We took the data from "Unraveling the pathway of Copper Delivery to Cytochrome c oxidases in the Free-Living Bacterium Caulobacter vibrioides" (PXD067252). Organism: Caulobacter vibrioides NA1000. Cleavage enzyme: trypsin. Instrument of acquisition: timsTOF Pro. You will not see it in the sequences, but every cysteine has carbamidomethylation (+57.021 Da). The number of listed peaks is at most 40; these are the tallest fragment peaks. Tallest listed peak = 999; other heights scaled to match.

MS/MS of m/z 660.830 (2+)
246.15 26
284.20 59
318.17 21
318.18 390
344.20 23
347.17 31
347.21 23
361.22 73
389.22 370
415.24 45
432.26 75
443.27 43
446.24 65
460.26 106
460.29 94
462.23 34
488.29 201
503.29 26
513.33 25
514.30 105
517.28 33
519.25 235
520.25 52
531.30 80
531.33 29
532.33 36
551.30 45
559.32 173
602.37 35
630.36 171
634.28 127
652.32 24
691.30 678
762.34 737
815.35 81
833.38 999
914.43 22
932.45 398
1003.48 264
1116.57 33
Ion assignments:
246.15 y2 +AR
462.23 y4 +SE
519.25 y5 +G
634.28 y6 +D
691.30 y7 +G
762.34 y8 +A
833.38 y9 +A
932.45 y10 +V
1003.48 y11 +A
1116.57 y12 +L
318.18 b3 +GFL
389.22 b4 +A
488.29 b5 +V
559.32 b6 +A
630.36 b7 +A
914.43 y10-H2O
361.22 a4
460.29 a5
531.33 a6
602.37 a7
652.32 precursor-NH3++
284.20 int(LAV)
Match: GFLAVAAGDGSEAR
Conf.: very strong
Mods: none; Bond coverage: 10 of 13; Organism: Caulobacter vibrioides; Precursor neutral mass: 1319.645 Da; Order not shown by the fragments: G1-F2, S11-E12, A13-R14